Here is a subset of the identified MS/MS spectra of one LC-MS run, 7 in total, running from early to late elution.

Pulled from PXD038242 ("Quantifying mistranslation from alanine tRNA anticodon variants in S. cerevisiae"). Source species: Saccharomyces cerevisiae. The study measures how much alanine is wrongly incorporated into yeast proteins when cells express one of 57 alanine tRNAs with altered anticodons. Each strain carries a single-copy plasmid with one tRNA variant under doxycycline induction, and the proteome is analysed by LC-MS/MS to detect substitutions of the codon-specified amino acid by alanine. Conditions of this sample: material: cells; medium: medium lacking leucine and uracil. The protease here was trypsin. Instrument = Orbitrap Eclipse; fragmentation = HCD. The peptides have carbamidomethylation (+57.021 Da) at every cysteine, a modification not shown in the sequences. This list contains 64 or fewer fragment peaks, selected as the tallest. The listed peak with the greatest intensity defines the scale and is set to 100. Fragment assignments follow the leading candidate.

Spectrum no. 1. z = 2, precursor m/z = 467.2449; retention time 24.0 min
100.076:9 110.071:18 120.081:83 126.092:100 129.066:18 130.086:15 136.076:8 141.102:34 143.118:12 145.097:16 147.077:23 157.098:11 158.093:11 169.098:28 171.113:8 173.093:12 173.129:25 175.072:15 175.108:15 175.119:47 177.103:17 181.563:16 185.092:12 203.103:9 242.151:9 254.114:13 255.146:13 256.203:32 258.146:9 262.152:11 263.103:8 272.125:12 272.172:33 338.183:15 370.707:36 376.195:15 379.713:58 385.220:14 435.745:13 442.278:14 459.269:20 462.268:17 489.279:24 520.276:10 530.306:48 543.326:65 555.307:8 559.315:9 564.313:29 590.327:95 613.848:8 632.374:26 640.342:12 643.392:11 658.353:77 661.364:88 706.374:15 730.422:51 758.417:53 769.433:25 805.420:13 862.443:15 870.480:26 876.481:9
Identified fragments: 175.119 y1, 272.172 y2, 442.278 y3, 543.326 y4, 658.353 y5, 805.420 y6, 862.443 y7, 129.066 b2, 158.093 y1-NH3, 255.146 y2-NH3, 640.342 y5-H2O, 120.081 imm F, 126.092 imm K(ac)-NH3, 143.118 imm K(ac)
Top candidate: AGFDTK(ac)PR
Match confidence: 99%
Modified residues: acetylation on K6; Elemental formula: C41H64N12O13; Backbone bonds with an ion: 7 of 7; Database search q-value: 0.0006; Protein match: Paxillin-like protein 1 (PXL1, P36166); Neutral mass: 932.475 Da

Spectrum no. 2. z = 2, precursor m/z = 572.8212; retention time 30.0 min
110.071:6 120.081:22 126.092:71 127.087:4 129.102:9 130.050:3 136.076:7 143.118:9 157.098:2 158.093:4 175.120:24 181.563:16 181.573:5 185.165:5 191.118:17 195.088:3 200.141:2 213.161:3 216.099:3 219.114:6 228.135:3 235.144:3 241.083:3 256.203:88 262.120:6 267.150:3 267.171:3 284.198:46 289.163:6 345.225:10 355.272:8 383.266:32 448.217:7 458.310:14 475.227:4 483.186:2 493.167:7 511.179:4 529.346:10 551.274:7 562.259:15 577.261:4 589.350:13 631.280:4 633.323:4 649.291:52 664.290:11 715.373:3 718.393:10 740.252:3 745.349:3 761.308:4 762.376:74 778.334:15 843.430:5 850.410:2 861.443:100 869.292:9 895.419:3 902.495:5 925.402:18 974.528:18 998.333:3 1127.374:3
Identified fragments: 175.120 y1, 289.163 y2, 475.227 y4, 562.259 y5, 649.291 y6, 762.376 y7, 861.443 y8, 974.528 y9, 284.198 b2, 383.266 b3, 158.093 y1-NH3, 631.280 y6-H2O, 745.349 y7-NH3, 843.430 y8-H2O, 267.171 b2-NH3, 143.118 a1, 256.203 a2, 355.272 a3, 185.165 internal-LV-CO, 213.161 internal-LV, 126.092 imm K(ac)-NH3
Top candidate: K(ac)LVLSSGENR
Match confidence: 99%
Modified residues: acetylation on K1; Elemental formula: C48H85N15O17; Backbone bonds with an ion: 8 of 9; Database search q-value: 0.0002; Protein match: Structural maintenance of chromosomes protein 4 (SMC4, Q12267); Neutral mass: 1143.628 Da

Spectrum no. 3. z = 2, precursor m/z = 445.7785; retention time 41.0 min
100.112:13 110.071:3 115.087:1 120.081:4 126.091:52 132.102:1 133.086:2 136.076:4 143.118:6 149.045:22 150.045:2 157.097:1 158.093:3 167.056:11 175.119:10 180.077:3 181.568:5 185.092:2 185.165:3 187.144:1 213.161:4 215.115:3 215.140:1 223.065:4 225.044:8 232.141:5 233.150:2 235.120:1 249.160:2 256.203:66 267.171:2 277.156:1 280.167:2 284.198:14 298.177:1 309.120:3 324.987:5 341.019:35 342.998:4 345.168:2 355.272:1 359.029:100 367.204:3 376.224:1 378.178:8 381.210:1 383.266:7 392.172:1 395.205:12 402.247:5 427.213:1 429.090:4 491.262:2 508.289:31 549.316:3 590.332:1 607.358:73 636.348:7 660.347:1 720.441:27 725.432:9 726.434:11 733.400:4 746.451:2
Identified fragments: 175.119 y1, 232.141 y2, 395.205 y3, 508.289 y4, 607.358 y5, 720.441 y6, 284.198 b2, 383.266 b3, 158.093 y1-NH3, 215.115 y2-NH3, 378.178 y3-NH3, 491.262 y4-NH3, 590.332 y5-NH3, 267.171 b2-NH3, 143.118 a1, 256.203 a2, 355.272 a3, 185.165 internal-LV-CO, 213.161 internal-LV, 249.160 internal-LY-CO, 277.156 internal-LY, 376.224 internal-VLY, 126.091 imm K(ac)-NH3, 136.076 imm Y
Top candidate: K(ac)LVLYGR
Match confidence: 99%
Modified residues: acetylation on K1; Elemental formula: C42H71N11O10; Backbone bonds with an ion: 6 of 6; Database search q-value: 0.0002; Protein match: Uncharacterized membrane protein YNL320W (YNL320W, P42840); Neutral mass: 889.542 Da

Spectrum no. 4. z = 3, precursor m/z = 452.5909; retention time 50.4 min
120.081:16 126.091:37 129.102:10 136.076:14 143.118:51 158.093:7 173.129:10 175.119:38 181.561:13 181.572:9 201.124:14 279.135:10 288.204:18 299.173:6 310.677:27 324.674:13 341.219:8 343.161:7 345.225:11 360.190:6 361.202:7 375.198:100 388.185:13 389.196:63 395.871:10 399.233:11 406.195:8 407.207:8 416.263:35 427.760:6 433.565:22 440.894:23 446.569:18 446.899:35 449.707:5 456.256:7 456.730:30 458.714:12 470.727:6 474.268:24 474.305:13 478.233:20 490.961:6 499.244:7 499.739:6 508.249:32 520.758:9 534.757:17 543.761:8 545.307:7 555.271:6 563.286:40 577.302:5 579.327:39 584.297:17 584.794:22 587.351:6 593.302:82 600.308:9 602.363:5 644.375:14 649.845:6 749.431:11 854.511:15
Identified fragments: 175.119 y1, 288.204 y2, 345.225 y3, 474.268 y4, 644.375 y5, 854.511 y7, 427.760 y7++, 158.093 y1-NH3, 456.256 y4-H2O, 126.091 imm K(ac)-NH3, 143.118 imm K(ac)
Top candidate: ATSIEPLK(ac)EGIR
Match confidence: 90%
Modified residues: acetylation on K8; Elemental formula: C59H102N16O20; Backbone bonds with an ion: 6 of 11; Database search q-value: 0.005; Protein match: General negative regulator of transcription subunit 1 (CDC39, P25655); Neutral mass: 1354.751 Da

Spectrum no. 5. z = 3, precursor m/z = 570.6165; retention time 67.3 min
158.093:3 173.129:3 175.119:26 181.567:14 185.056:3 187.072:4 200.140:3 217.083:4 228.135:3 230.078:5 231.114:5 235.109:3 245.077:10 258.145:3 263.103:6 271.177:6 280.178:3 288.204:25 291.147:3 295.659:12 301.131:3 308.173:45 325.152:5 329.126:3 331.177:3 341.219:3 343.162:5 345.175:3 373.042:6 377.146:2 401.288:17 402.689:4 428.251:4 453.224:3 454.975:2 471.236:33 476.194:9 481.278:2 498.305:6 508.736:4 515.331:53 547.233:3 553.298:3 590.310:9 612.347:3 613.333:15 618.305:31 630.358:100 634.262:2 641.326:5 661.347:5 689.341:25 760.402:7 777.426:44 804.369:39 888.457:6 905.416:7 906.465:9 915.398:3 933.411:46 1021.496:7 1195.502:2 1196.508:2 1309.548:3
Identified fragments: 175.119 y1, 288.204 y2, 401.288 y3, 515.331 y4, 630.358 y5, 777.426 y6, 906.465 y7, 1021.496 y8, 308.173 b2, 471.236 b3, 618.305 b4, 689.341 b5, 345.175 b5++, 804.369 b6, 402.689 b6++, 933.411 b7, 1195.502 b9, 1309.548 b10, 158.093 y1-NH3, 271.177 y2-NH3, 498.305 y4-NH3, 612.347 y5-H2O, 613.333 y5-NH3, 760.402 y6-NH3, 888.457 y7-H2O, 291.147 b2-NH3, 453.224 b3-H2O, 915.398 b7-H2O, 280.178 a2, 590.310 a4, 661.347 a5, 905.416 a7, 187.072 internal-AD, 200.140 internal-NL-CO, 217.083 internal-DE-CO, 228.135 internal-NL, 230.078 internal-DN, 235.109 internal-FD-CO, 245.077 internal-DE, 263.103 internal-FD, 301.131 internal-HY, 341.219 internal-NLI, 343.162 internal-DNL, 377.146 internal-FDN, 1196.508 b9 13C
Top candidate: K(ac)HYFADEFDNLIR
Match confidence: 98%
Modified residues: acetylation on K1; Elemental formula: C79H112N20O23; Backbone bonds with an ion: 11 of 12; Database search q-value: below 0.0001; Protein match: Midasin (MDN1, Q12019); Neutral mass: 1708.828 Da

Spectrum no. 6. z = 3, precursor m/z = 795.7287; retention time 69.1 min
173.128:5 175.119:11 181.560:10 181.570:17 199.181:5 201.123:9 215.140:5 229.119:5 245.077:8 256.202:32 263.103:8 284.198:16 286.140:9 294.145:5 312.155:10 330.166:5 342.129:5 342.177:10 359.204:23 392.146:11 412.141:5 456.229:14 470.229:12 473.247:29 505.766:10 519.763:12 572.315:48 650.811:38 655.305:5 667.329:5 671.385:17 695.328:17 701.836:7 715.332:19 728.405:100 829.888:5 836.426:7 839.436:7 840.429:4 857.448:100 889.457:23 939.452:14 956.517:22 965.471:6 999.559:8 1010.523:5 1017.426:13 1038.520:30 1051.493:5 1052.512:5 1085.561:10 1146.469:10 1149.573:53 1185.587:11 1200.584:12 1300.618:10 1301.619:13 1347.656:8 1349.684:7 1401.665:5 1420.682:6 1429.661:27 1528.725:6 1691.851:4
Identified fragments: 175.119 y1, 359.204 y3, 473.247 y4, 572.315 y5, 671.385 y6, 728.405 y7, 857.448 y8, 956.517 y9, 1085.561 y10, 1200.584 y11, 1347.656 y12, 1051.493 y18++, 284.198 b2, 695.328 b5, 939.452 b7, 470.229 b7++, 1038.520 b8, 519.763 b8++, 1185.587 b9, 1300.618 b10, 650.811 b10++, 1429.661 b11, 715.332 b11++, 1528.725 b12, 342.177 y3-NH3, 839.436 y8-H2O, 840.429 y8-NH3, 256.202 a2, 1010.523 a8, 1401.665 a11, 201.123 internal-EV-CO, 229.119 internal-EV, 245.077 internal-DE, 263.103 internal-FD, 286.140 internal-VEG, 392.146 internal-FDE, 412.141 internal-CNH, 1301.619 b10 13C
Top candidate: K(ac)ICNHPFVFDEVEGVVNPSR
Match confidence: 95%
Modified residues: acetylation on K1; Elemental formula: C106H161N29O32S; Backbone bonds with an ion: 14 of 19; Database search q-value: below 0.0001; Protein match: Nuclear protein STH1/NPS1 (STH1, P32597); Neutral mass: 2384.164 Da

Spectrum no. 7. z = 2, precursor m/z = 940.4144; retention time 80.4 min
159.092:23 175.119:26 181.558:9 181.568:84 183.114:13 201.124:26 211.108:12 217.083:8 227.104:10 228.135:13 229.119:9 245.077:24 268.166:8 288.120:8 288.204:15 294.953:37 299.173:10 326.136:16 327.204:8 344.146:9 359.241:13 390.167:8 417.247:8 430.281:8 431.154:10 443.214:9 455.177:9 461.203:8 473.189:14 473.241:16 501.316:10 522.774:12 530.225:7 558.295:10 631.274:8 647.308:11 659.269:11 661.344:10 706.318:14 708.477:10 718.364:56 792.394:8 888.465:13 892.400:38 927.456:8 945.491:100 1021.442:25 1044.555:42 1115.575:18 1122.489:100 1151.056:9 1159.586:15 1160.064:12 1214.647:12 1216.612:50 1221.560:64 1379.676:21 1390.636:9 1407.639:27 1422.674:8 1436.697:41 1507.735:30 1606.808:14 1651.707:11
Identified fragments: 175.119 y1, 288.204 y2, 417.247 y3, 706.318 y5, 892.400 y6, 1021.442 y7, 1122.489 y8, 1221.560 y9, 1407.639 y10, 1651.707 y12, 229.119 b2, 344.146 b3, 473.189 b4, 659.269 b5, 211.108 b2-H2O, 326.136 b3-H2O, 455.177 b4-H2O, 201.124 a2, 631.274 a5, 431.154 internal-DEW, 530.225 internal-VDEW, 159.092 imm W
Top candidate: EVDEWVTEWCEELR
Match confidence: 99%
Modified residues: only the fixed ones; Elemental formula: C82H118N20O29S; Backbone bonds with an ion: 11 of 13; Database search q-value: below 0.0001; Protein match: Uncharacterized oxidoreductase YNL181W (PBR1, P53878); Neutral mass: 1878.814 Da